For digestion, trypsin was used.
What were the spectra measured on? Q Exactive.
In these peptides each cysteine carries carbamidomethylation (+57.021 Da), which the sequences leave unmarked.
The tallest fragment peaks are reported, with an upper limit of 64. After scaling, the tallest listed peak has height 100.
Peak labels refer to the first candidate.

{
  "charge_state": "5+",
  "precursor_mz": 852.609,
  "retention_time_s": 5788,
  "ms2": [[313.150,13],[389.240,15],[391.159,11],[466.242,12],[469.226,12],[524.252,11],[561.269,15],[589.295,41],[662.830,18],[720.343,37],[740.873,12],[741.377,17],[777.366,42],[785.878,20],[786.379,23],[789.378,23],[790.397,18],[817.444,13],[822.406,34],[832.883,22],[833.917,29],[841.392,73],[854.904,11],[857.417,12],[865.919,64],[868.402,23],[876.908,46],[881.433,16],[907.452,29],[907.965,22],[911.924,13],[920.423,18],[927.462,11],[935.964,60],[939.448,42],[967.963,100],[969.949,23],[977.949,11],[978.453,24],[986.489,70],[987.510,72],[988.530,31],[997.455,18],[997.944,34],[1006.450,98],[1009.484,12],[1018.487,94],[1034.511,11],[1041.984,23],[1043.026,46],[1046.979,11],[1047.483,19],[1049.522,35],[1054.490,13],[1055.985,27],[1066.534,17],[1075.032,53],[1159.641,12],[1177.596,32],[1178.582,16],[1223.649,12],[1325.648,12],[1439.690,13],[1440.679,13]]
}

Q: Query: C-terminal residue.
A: That is lysine (K).

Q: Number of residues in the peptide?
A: 36 residues long.

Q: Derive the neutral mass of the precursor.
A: 4258.009 Da, found by subtracting 1.00728 from the m/z and multiplying the difference by 5.

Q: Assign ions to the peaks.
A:
ion	m/z
y3 +LEK	389.240
y7	881.433
y10 +SVR	1223.649
y12²⁺ +EQ	740.873
y13²⁺ +Y	822.406
y14²⁺ +S	865.919
y15²⁺ +F	939.448
y16²⁺ +G	967.963
y17²⁺ +T	1018.487
y18²⁺ +I	1075.032
b4	466.242
b6 +WH	789.378
b8 +FL	1049.522
b9 +Q	1177.596
b9²⁺	589.295
b10²⁺ +F	662.830
b11 +D	1439.690
b11²⁺	720.343
b12²⁺ +N	777.366
b13²⁺ +Q	841.392
b13³⁺	561.269
b14²⁺ +A	876.908
b15²⁺ +S	920.423
b16²⁺ +D	977.949
b17²⁺ +G	1006.450
b18²⁺ +V	1055.985
y7-CH4SO	817.444
y10-CH4SO	1159.641
y14-CH4SO²⁺	833.917
y14-NH3²⁺	857.417
y15-CH4SO²⁺	907.452
y16-CH4SO²⁺	935.964
y17-CH4SO²⁺	986.489
y17-H2O²⁺	1009.484
y18-CH4SO²⁺	1043.026
y18-NH3²⁺	1066.534
b13-NH3²⁺	832.883
b14-NH3²⁺	868.402
b15-NH3²⁺	911.924
b17-H2O²⁺	997.455
b17-NH3²⁺	997.944
b18-H2O²⁺	1046.979
b18-NH3²⁺	1047.483
internal QFD	391.159
y12²⁺ iso1	741.377
b16²⁺ iso1	978.453

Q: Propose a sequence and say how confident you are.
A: {"INTHWHFLQFDNQASDGVITGFSYEQSVRPFTM(ox)LEK": "almost certain"}

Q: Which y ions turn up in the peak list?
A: y3, y7, y10, y12, y13, y14, y15, y16, y17 and y18.

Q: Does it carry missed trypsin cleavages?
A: Count: 0.